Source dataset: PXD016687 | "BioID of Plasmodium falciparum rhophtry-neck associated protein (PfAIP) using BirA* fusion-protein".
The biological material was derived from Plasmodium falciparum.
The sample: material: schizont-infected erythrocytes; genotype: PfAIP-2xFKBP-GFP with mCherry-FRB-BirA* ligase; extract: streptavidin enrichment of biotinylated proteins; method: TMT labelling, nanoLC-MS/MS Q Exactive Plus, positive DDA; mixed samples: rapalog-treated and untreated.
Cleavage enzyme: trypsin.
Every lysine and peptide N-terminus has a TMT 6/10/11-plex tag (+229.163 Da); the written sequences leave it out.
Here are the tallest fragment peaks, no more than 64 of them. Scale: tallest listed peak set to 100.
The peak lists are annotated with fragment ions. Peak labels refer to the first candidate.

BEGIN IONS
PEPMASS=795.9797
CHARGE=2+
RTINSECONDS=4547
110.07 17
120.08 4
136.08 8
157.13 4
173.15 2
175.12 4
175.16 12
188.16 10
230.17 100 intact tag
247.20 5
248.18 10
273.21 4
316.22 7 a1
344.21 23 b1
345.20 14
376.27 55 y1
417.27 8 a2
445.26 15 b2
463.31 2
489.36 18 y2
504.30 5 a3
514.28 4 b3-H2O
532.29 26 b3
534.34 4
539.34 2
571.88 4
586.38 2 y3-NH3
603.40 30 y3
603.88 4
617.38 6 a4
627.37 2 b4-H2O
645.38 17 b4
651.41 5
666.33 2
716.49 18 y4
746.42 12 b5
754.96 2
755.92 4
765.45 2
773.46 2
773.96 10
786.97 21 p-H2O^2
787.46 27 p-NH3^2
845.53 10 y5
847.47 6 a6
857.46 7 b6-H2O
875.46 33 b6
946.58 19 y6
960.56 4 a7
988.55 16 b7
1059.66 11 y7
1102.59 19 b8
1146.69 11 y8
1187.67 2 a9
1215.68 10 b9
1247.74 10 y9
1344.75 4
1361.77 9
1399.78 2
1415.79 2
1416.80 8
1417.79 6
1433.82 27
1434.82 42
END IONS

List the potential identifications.
NTSLTEINLK
P(correct): 99%

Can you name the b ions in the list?
b1, b2, b3, b4, b5, b6, b7, b8 and b9.